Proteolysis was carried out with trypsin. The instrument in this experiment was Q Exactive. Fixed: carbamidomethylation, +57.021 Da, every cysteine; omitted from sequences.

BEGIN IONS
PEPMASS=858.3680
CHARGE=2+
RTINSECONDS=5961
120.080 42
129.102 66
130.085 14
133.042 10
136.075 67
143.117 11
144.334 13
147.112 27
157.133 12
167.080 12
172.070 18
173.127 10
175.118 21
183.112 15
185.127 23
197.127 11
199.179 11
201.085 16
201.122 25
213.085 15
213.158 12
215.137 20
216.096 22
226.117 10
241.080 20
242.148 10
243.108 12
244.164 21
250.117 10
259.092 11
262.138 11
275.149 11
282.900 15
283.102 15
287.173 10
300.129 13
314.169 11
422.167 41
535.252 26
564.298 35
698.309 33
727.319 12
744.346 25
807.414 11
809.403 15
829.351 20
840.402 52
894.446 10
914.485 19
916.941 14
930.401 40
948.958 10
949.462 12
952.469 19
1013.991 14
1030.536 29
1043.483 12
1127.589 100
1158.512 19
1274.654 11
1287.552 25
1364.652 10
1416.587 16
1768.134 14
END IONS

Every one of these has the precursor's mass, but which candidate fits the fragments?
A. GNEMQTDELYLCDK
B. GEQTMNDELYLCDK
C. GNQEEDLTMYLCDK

Option C.

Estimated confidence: confident
Fragment ions:
  147.112 y1
  262.138 y2
  422.167 y3
  535.252 y4
  698.309 y5
  829.351 y6
  930.401 y7
  1043.483 y8
  1158.512 y9
  1287.552 y10
  1416.587 y11
  172.070 b2
  300.129 b3
  129.102 y1-H2O
  130.085 y1-NH3
  283.102 b3-NH3
  133.042 immonium C(cam)
  136.075 immonium Y